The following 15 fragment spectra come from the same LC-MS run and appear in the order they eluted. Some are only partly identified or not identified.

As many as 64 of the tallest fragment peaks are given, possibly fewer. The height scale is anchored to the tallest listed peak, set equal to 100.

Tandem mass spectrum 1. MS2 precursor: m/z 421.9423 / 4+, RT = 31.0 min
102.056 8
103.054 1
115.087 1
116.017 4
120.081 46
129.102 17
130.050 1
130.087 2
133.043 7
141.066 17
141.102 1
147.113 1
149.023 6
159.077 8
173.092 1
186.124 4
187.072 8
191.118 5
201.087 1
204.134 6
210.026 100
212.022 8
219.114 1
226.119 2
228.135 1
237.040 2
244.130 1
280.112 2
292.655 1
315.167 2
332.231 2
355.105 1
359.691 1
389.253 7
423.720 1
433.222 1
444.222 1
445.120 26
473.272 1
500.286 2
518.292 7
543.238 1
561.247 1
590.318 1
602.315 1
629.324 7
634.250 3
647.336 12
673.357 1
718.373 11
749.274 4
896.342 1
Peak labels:
m/z 120.081: imm(F)
m/z 129.102: y1-H2O
m/z 647.336: y5
m/z 718.373: y6
m/z 159.077: a2
m/z 187.072: b2
m/z 102.056: imm(E)
m/z 629.324: y5-H2O
m/z 518.292: y4
m/z 133.043: imm(C(cam))
m/z 389.253: y3
m/z 315.167: y5-H2O^2+
m/z 500.286: y4-H2O
m/z 332.231: y2
m/z 130.087: y1-NH3
m/z 433.222: y7^2+
m/z 147.113: y1
m/z 359.691: y6^2+
Candidate peptides:
#1 ADDKETC(+57.02)FAEEGK(+57.02)K | tentative, 60%
#2 ADDKETC(+57.02)FAEE(+57.02)GKK | doubtful, 15%
The peaks do not settle the modification site.

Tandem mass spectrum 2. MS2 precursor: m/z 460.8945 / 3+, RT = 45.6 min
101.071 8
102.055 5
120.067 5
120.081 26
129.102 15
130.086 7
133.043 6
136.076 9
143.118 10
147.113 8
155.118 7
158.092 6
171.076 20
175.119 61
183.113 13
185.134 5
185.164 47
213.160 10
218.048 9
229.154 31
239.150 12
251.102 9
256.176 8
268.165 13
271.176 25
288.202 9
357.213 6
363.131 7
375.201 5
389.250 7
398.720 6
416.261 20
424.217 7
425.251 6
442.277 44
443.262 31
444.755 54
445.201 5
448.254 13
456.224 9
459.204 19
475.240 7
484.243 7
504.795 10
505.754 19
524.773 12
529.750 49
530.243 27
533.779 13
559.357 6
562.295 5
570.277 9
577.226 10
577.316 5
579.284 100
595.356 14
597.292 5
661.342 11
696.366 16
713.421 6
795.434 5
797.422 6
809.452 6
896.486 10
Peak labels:
m/z 175.119: y1
m/z 120.081: imm(F)
m/z 271.176: y2-NH3
m/z 416.261: y3
m/z 661.342: y5
m/z 288.202: y2
m/z 101.071: imm(Q)
m/z 158.092: y1-NH3
m/z 445.201: b4
Candidate peptides:
#1 KD(+57.02)SGFQMNQLR | doubtful, 35%
#2 (+57.02)-KDSGFQMNQLR | doubtful, 35%
The peaks do not settle the modification site.

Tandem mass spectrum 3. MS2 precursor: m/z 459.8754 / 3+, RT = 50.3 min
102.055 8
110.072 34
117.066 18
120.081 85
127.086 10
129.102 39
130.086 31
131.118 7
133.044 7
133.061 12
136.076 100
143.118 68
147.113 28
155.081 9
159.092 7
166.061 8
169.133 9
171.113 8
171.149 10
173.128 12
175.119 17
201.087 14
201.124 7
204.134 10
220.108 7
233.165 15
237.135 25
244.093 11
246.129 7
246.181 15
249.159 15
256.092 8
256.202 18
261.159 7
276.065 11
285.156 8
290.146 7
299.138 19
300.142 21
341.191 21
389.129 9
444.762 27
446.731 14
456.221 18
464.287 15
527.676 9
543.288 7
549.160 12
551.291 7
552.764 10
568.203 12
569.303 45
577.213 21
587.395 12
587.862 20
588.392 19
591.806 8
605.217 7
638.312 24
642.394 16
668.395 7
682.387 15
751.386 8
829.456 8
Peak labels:
m/z 120.081: imm(F)
m/z 569.303: y5
m/z 129.102: y1-H2O
m/z 110.072: imm(H)
m/z 130.086: y1-NH3
m/z 147.113: y1
m/z 341.191: y3
m/z 117.066: a1
m/z 456.221: y4
m/z 682.387: y6
m/z 549.160: b4
m/z 204.134: y2
m/z 552.764: y9^2+
m/z 389.129: b3
m/z 102.055: imm(E)
m/z 285.156: y5^2+
m/z 256.092: b2-H2O
m/z 829.456: y7
m/z 551.291: y5-H2O
m/z 133.044: imm(C(cam))
Candidate peptides:
#1 (+57.02)-SEDC(+57.02)FILDHGK | leaning, 75%

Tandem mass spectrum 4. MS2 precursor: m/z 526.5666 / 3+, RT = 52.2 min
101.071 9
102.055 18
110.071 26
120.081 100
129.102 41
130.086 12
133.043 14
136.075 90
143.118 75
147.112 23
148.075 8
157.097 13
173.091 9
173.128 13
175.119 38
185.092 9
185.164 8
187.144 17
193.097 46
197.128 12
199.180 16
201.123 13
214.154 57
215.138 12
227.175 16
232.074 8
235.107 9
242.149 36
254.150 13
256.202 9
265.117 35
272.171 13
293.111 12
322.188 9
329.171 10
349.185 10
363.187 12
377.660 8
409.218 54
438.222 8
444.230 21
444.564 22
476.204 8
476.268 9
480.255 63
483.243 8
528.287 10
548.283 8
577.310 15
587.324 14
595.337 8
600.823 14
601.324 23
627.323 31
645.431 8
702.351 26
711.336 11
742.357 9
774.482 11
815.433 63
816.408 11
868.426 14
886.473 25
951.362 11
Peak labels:
m/z 120.081: imm(F)
m/z 136.075: imm(Y)
m/z 480.255: y4
m/z 409.218: y3
m/z 193.097: a1
m/z 175.119: y1
m/z 627.323: y5
m/z 102.055: imm(E)
m/z 951.362: b7
m/z 349.185: b2
m/z 322.188: y2
m/z 742.357: y6
Candidate peptides:
#1 (+57.02)-YKEENDDFASFR | leaning, 65%

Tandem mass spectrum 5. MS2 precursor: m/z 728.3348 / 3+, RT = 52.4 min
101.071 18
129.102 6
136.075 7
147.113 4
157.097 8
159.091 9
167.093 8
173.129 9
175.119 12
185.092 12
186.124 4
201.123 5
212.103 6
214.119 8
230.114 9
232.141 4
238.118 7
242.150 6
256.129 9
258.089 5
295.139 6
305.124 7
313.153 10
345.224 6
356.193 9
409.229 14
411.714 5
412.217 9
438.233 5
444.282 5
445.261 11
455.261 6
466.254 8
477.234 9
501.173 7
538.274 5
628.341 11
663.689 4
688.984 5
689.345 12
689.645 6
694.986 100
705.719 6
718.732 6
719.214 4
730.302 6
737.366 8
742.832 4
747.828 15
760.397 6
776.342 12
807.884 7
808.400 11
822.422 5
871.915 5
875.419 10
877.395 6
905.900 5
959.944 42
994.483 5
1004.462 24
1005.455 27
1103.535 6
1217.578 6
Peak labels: nothing assigned
Candidate peptides: not identified

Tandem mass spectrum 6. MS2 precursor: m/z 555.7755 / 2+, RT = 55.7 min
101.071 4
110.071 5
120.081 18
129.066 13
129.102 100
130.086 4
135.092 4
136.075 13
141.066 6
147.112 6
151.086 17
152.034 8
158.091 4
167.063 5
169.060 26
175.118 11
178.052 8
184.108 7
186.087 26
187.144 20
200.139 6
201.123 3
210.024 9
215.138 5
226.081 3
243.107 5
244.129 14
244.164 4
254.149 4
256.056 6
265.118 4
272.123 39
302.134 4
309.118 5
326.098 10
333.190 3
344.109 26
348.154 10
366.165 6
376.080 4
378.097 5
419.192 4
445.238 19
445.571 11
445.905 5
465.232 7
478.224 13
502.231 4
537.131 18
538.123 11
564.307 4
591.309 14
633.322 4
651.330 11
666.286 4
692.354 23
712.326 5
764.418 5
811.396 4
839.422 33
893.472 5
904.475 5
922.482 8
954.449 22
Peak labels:
m/z 129.102: a1
m/z 272.123: b2
m/z 839.422: y7
m/z 692.354: y6
m/z 954.449: y8
m/z 187.144: TL-CO internal
m/z 120.081: imm(F)
m/z 591.309: y5
m/z 244.129: a2
m/z 478.224: y4
m/z 175.118: y1
m/z 215.138: TL internal
m/z 158.091: y1-NH3
m/z 419.192: b3
m/z 502.231: b4-H2O
m/z 633.322: b5
m/z 201.123: LS internal
Candidate peptides:
#1 (+57.02)-VDFTLSSER | fairly confident, 85%
Calculated monoisotopic mass: 1109.5353 Da; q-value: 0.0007

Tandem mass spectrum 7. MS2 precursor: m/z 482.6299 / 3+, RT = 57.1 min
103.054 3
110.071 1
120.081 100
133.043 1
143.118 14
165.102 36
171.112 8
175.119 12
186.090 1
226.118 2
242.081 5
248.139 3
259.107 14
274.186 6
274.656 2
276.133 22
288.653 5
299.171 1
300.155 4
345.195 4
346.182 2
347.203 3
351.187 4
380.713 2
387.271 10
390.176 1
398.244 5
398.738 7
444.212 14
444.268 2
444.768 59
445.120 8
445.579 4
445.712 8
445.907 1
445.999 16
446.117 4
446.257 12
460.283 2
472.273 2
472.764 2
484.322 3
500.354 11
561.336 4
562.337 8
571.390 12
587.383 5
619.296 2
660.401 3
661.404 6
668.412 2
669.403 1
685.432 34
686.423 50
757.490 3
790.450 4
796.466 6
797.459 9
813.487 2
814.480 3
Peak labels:
m/z 175.119: y1
m/z 500.354: y4
m/z 288.653: b4^2+
m/z 587.383: y5
m/z 345.195: b5^2+
m/z 351.187: b2
m/z 757.490: y7
m/z 380.713: b6^2+
m/z 110.071: imm(H)
Candidate peptides:
#1 RH(+57.02)PQLAVSVILR | doubtful, 35%

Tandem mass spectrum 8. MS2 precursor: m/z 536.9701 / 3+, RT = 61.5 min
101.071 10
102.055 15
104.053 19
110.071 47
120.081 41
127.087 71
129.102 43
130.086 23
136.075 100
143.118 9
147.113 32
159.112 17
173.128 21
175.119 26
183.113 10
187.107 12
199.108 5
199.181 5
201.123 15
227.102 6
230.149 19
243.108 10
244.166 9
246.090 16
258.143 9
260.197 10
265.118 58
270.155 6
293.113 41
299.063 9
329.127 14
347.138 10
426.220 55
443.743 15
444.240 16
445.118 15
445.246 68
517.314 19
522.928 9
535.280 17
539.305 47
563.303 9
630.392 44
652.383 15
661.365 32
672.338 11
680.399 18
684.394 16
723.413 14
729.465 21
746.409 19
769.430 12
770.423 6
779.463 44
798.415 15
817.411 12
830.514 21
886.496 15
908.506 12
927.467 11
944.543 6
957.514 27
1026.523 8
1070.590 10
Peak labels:
m/z 136.075: imm(Y)
m/z 426.220: y3
m/z 539.305: y4
m/z 110.071: imm(H)
m/z 957.514: b9
m/z 175.119: y1
m/z 652.383: y5
m/z 443.743: b8^2+
m/z 723.413: b7
m/z 769.430: y13^2+
m/z 1070.590: b10
m/z 101.071: a2
m/z 270.155: y4^2+
Candidate peptides:
#1 AGLLRPDYALLGH(+57.02)R | leaning, 75%

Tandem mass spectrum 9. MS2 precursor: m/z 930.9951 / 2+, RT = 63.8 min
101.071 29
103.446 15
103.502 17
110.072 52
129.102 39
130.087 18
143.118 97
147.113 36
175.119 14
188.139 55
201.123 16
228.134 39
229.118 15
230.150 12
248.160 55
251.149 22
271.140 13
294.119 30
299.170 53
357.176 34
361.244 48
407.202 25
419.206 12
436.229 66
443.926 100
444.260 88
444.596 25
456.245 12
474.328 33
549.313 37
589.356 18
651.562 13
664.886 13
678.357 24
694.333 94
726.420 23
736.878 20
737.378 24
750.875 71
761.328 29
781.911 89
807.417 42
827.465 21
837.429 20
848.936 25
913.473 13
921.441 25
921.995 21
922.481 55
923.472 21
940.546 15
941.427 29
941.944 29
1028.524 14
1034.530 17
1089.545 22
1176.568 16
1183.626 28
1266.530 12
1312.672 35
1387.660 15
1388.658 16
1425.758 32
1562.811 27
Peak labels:
m/z 143.118: a1
m/z 694.333: b11^2+
m/z 781.911: y13^2+
m/z 750.875: b12^2+
m/z 436.229: b3
m/z 922.481: prec-NH3^2+
m/z 248.160: y2
m/z 299.170: b2
m/z 110.072: imm(H)
m/z 361.244: y3
m/z 807.417: b13^2+
m/z 129.102: y1-H2O
m/z 549.313: b4
m/z 147.113: y1
m/z 1312.672: y11
m/z 357.176: LEN internal
m/z 474.328: y4
m/z 1425.758: y12
m/z 101.071: imm(Q)
m/z 1183.626: y10
m/z 1562.811: y13
m/z 848.936: b14-H2O^2+
m/z 921.441: b7
m/z 678.357: b5
m/z 726.420: y6
m/z 251.149: HL internal
m/z 921.995: prec-H2O^2+
m/z 827.465: y7
m/z 837.429: y14-NH3^2+
m/z 130.087: y1-NH3
m/z 589.356: y5
m/z 1034.530: b8
m/z 201.123: DI-CO internal
m/z 1388.658: b11 M+1
m/z 1387.660: b11
m/z 940.546: y8
m/z 229.118: DI internal
m/z 230.150: y2-H2O
m/z 419.206: b3-NH3
Candidate peptides:
#1 (+57.02)-LQHLENELTHDIITK | leaning, 70%

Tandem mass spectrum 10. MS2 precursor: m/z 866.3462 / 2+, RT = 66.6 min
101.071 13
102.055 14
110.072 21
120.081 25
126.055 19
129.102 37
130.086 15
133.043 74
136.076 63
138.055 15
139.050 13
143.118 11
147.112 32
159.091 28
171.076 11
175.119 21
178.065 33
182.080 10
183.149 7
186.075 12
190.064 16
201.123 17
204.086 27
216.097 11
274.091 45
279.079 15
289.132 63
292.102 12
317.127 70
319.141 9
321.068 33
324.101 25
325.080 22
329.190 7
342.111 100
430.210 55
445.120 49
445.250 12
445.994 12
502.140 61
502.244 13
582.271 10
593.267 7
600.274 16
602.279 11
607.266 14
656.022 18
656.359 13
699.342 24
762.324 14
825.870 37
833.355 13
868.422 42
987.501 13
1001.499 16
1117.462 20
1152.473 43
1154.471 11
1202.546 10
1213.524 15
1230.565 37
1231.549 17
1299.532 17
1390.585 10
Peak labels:
m/z 342.111: y2
m/z 133.043: imm(C(cam))
m/z 136.076: imm(Y)
m/z 502.140: y3
m/z 1230.565: b11
m/z 324.101: y2-H2O
m/z 699.342: b6
m/z 110.072: imm(H)
m/z 1117.462: b10
m/z 600.274: b5
m/z 1213.524: b11-NH3
m/z 607.266: b11-NH3^2+
m/z 102.055: a1
m/z 182.080: y1
m/z 582.271: b5-H2O
m/z 1390.585: b12
Candidate peptides:
#1 EGYLHVC(+57.02)SNGLC(+57.02)C(+57.02)Y | fairly confident, 85%
Calculated monoisotopic mass: 1730.6851 Da; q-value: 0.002

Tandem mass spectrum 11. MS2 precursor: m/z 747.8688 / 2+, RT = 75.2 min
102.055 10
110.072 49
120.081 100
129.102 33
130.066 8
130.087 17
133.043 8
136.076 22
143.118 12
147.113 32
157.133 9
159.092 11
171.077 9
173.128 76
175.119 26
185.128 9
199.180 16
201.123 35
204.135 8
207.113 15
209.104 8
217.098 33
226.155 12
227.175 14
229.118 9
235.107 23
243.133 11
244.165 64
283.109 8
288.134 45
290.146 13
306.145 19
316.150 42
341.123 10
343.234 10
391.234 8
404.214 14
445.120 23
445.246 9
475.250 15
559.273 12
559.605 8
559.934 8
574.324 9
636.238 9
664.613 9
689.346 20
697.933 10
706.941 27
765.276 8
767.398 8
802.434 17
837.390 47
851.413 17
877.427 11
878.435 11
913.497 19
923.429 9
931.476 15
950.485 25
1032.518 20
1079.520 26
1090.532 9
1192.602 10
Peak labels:
m/z 120.081: imm(F)
m/z 173.128: a2
m/z 316.150: b3
m/z 201.123: b2
m/z 129.102: y1-H2O
m/z 147.113: y1
m/z 689.346: y6
m/z 1032.518: y9
m/z 802.434: y7
m/z 130.087: y1-NH3
m/z 475.250: y4
m/z 931.476: y8
m/z 404.214: y3
m/z 102.055: imm(E)
m/z 574.324: y5
Candidate peptides:
#1 SLDFTELDVAAE(+57.02)K | leaning, 75%

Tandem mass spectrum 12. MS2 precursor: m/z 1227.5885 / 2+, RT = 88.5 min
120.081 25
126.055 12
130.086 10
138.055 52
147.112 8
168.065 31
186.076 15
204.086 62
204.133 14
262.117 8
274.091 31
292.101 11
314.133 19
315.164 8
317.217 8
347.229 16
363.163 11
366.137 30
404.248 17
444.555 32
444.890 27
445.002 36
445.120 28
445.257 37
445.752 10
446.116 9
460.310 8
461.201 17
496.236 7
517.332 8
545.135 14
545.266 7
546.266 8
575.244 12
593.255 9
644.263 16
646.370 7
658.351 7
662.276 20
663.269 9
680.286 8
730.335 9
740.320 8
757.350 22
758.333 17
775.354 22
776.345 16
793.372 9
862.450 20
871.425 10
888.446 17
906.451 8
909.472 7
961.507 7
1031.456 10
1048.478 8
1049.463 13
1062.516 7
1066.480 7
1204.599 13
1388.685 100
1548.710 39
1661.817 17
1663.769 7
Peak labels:
m/z 1388.685: y13
m/z 1548.710: y14
m/z 120.081: imm(F)
m/z 775.354: b7-H2O
m/z 662.276: b6-H2O
m/z 862.450: y7
m/z 314.133: b3-H2O
m/z 461.201: b4-H2O
m/z 888.446: b8-H2O
m/z 1661.817: y15
m/z 347.229: y3
m/z 776.345: b7-NH3
m/z 1049.463: b9-NH3
m/z 1204.599: y11
m/z 575.244: b5-H2O
m/z 363.163: TFN internal
m/z 130.086: y1-NH3
m/z 593.255: b5
m/z 793.372: b7
m/z 663.269: b6-NH3
m/z 1048.478: b9-H2O
m/z 906.451: b8
m/z 147.112: y1
m/z 315.164: NSL internal
m/z 460.310: y4
m/z 680.286: b6
m/z 262.117: FN internal
m/z 1066.480: b9
m/z 646.370: y5
m/z 961.507: y8
Candidate peptides:
#1 ETTFNSLLC(+57.02)PSGGEVSEE(+57.02)LSLK | doubtful, 30%
#2 ETTFNSLLC(+57.02)PSGGEVSEELSLK(+57.02) | doubtful, 25%
The peaks do not settle the modification site.

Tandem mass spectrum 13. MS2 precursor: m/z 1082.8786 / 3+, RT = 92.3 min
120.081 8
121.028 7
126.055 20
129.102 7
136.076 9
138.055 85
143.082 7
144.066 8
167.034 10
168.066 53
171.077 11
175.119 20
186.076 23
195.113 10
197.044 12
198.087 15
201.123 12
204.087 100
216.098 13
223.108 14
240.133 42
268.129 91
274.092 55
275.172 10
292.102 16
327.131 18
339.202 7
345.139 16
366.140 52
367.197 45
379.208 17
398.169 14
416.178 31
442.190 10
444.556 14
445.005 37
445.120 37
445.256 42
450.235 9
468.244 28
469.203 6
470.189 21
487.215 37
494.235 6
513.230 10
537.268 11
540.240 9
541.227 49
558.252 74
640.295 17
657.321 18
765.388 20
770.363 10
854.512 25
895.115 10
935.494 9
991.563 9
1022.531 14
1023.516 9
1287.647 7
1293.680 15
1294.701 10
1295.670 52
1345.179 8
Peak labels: nothing assigned
Candidate peptides: unknown

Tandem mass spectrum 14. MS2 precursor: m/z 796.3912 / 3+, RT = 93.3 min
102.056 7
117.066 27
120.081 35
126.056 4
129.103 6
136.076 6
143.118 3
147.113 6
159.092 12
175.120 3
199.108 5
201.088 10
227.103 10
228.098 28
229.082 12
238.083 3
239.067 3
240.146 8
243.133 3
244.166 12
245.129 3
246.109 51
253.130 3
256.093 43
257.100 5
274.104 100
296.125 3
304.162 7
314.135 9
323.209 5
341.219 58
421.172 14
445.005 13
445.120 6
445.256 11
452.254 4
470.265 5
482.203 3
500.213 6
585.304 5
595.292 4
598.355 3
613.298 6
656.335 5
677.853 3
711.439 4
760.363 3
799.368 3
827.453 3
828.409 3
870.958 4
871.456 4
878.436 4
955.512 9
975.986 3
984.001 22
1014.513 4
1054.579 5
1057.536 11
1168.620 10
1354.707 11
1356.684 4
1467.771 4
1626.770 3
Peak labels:
m/z 274.104: b2
m/z 341.219: y3
m/z 246.109: a2
m/z 256.093: b2-H2O
m/z 120.081: imm(F)
m/z 117.066: a1
m/z 984.001: y16^2+
m/z 421.172: b3
m/z 159.092: imm(W)
m/z 244.166: y2
m/z 1354.707: y11
m/z 1057.536: y17^2+
m/z 227.103: PE internal
m/z 1168.620: y10
m/z 314.135: PES internal
m/z 955.512: y8
m/z 102.056: imm(E)
m/z 129.103: y1-H2O
m/z 613.298: PESWL internal
m/z 147.113: y1
m/z 500.213: b4-H2O
m/z 656.335: y16^3+
m/z 199.108: PE-CO internal
m/z 323.209: y3-H2O
m/z 470.265: y4
m/z 1054.579: y9
m/z 871.456: y14^2+ M+1
m/z 711.439: y6
m/z 452.254: y4-H2O
m/z 870.958: y14^2+
m/z 296.125: PES-H2O internal
m/z 598.355: y5
m/z 245.129: FP internal
m/z 677.853: y11^2+
Candidate peptides:
#1 (+57.02)-SEFPESWLWNVEDLKEPPK | leaning, 75%

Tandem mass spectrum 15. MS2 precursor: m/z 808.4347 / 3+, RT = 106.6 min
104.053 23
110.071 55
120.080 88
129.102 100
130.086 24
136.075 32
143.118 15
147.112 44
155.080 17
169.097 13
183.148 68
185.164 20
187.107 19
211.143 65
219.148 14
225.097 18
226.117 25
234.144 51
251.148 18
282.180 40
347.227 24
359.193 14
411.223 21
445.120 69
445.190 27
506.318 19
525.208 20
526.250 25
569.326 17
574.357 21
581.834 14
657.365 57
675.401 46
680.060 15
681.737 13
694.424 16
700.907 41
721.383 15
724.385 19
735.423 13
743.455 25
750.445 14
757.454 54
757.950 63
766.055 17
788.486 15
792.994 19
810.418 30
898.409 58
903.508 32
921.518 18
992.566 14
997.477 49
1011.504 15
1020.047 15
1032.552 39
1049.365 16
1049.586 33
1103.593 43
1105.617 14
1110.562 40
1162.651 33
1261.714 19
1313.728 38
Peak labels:
m/z 129.102: a1
m/z 898.409: b8
m/z 657.365: y12^2+
m/z 234.144: y2
m/z 997.477: b9
m/z 675.401: y6
m/z 147.112: y1
m/z 1103.593: y10
m/z 282.180: PLA internal
m/z 1110.562: b10
m/z 1032.552: y9
m/z 1313.728: y12
m/z 903.508: y8
m/z 526.250: PLAED internal
m/z 130.086: y1-NH3
m/z 347.227: y3
m/z 411.223: PLAE internal
m/z 574.357: y5
m/z 788.486: y7
Candidate peptides:
#1 (+57.02)-VPTADLEDVLPLAEDITNILSK | doubtful, 35%
#2 VPTADLE(+57.02)DVLPLAEDITNILSK | doubtful, 15%
#3 VPTADLED(+57.02)VLPLAEDITNILSK | doubtful, 10%
#4 VPTAD(+57.02)LEDVLPLAEDITNILSK | doubtful, 10%
The peaks do not settle the modification site.

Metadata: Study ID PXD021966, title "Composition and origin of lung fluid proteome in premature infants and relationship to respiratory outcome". The specimen is from Homo sapiens. Protein digestion was performed with trypsin. Fragmentation: HCD; instrument: Q Exactive.